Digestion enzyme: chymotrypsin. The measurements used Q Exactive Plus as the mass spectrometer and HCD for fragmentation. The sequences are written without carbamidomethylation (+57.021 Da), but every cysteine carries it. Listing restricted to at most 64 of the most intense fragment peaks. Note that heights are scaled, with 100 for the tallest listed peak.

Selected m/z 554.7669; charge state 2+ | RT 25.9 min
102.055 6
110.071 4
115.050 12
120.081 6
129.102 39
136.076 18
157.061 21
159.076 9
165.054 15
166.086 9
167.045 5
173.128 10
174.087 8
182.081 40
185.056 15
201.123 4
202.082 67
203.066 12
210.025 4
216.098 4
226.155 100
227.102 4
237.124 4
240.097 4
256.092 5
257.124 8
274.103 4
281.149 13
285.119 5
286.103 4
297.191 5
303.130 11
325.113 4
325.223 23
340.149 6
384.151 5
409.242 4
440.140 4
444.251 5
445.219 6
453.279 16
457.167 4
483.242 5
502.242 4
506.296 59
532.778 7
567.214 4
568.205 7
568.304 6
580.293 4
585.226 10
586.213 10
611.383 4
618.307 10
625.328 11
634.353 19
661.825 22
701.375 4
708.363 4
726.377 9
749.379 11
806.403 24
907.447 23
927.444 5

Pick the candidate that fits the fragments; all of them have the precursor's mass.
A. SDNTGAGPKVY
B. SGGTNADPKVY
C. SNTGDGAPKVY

Choose C, SNTGDGAPKVY. The b and y ions that match come to 7 for A, 9 for B and 11 for C.

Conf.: confident
What each peak is: [(226.155, "int PK"), (202.082, "b2"), (506.296, "y4"), (182.081, "y1"), (806.403, "y8"), (325.223, "int PKV"), (907.447, "y9"), (634.353, "y6"), (136.076, "imm(Y)"), (185.056, "b2-17"), (281.149, "y2"), (303.130, "b3"), (749.379, "y7"), (585.226, "b7-18"), (586.213, "b7-17"), (159.076, "int TG"), (174.087, "a2"), (445.219, "y9-18(2+)"), (927.444, "b10"), (297.191, "int APK"), (285.119, "b3-18"), (256.092, "int TGD-18"), (457.167, "b5-18"), (286.103, "b3-17"), (274.103, "int TGD"), (216.098, "int NT"), (409.242, "y3"), (502.242, "y10-18(2+)")]